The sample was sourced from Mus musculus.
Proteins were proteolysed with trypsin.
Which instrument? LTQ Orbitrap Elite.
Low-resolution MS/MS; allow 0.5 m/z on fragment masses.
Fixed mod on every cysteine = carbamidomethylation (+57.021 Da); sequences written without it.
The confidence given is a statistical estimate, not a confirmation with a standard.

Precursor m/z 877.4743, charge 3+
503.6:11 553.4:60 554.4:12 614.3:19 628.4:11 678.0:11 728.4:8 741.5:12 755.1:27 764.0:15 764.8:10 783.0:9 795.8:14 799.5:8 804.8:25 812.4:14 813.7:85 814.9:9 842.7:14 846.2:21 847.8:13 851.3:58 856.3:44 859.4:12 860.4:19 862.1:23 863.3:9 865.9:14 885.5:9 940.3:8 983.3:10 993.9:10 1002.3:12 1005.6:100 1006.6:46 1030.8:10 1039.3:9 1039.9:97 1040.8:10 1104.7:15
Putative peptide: TAVPKETSAPSEGVTAVPLEIPPSPR
Posterior probability: 0.90
Also possible: none close
Formula: C116H192N30O39
Theoretical neutral mass: 2629.3963 Da
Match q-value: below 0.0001
From protein: Nascent polypeptide-associated complex subunit alpha, muscle-specific form (Naca, P70670)
Residues: 1328-1353
Organism: Mus musculus
Assigned peaks:
503.6  y9^2
553.4  y5
554.4  y5 isotope
628.4  b13^2
678.0  b14^2
728.4  b15^2
755.1  b16-H2O^2 or y22^3
764.0  b16^2
813.7  b17^2
862.1  b18^2
885.5  b9
983.3  b20^2
1005.6  y9
1006.6  y9 isotope
1030.8  b21-H2O^2
1039.9  b21^2
1104.7  y10